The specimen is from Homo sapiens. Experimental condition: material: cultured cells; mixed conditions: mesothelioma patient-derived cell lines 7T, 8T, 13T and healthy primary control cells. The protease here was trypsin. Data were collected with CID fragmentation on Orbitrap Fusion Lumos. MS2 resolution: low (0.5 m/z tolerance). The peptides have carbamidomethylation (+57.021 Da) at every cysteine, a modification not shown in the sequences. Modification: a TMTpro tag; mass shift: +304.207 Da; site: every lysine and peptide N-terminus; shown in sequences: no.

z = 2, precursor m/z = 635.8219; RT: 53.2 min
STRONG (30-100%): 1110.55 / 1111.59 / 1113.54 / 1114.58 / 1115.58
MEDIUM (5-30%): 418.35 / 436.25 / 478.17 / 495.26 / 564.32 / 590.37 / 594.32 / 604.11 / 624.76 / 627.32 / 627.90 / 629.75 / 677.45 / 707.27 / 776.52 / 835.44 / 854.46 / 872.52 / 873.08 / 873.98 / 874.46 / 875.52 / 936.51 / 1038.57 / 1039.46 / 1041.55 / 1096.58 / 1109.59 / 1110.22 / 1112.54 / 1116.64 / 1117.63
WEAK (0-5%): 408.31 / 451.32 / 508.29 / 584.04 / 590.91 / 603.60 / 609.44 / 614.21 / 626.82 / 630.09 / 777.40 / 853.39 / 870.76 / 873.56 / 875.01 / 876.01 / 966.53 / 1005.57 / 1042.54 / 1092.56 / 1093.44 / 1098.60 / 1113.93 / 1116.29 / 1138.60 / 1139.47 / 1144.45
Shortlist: {"MQLVCCR": 0.99}
Elemental formula: C45[13C]7H92N14[15N]2O14S3 | Mass error: -1.9 ppm | Cleavages seen: 6 of 6 | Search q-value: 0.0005 | Taxon: Homo sapiens | Observed mass: 1269.629 Da | Stretches of unproven order: none
Peak labels: 495.26 [y(3)], 594.32 [y(4)], 707.27 [y(5)], 835.44 [y(6)], 436.25 [b(1)], 564.32 [b(2)], 677.45 [b(3)], 776.52 [b(4)], 936.51 [b(5)], 1096.58 [b(6)], 478.17 [y(3)-NH3], 408.31 [a(1)], 777.40 [b(4) M+1]